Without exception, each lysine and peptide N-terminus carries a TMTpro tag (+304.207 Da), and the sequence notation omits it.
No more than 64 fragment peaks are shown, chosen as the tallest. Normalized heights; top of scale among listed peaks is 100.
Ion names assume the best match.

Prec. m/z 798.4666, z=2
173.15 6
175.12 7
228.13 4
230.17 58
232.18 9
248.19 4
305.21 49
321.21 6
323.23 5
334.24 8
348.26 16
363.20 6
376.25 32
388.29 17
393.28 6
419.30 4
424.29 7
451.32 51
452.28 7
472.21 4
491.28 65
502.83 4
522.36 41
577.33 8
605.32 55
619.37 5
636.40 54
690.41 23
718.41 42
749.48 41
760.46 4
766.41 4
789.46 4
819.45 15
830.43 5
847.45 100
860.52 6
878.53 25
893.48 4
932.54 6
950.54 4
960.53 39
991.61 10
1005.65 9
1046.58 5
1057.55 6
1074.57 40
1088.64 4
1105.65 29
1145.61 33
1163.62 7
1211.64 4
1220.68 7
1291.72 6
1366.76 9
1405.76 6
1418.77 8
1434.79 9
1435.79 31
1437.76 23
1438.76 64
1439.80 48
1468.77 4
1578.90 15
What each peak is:
451.32,y1+ +K
522.36,y2+ +A
636.40,y3+ +N
749.48,y4+ +L
878.53,y5+ +E
991.61,y6+ +L
1105.65,y7+ +N
1220.68,y8+ +D
376.25,b1+ +A
491.28,b2+ +D
605.32,b3+ +N
718.41,b4+ +L
847.45,b5+ +E
960.53,b6+ +L
1074.57,b7+ +N
1145.61,b8+ +A
619.37,y3-NH3+
860.52,y5-H2O+
830.43,b5-NH3+
1057.55,b7-NH3+
348.26,a1+
577.33,a3+
690.41,a4+
819.45,a5+
932.54,a6+
1046.58,a7+
789.46,precursor-H2O++
228.13,int NL
472.21,int DNLE
305.21,cleaved tag
Likeliest peptide: ADNLELNAK (99%)
Modifications: only the fixed ones; Mass error: +0.7 ppm; Backbone bonds with an ion: 8 of 8; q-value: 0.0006; Species: Mus musculus; Order not shown by the fragments: none

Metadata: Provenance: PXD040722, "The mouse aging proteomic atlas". This sample is of Mus musculus origin. Experimental condition: strain: C57BL/6J; genotype: wild type; mixed in run: ages 6, 15, 24 and 30 months. Protein cleavage by trypsin. Analysis was carried out on Orbitrap Fusion Lumos.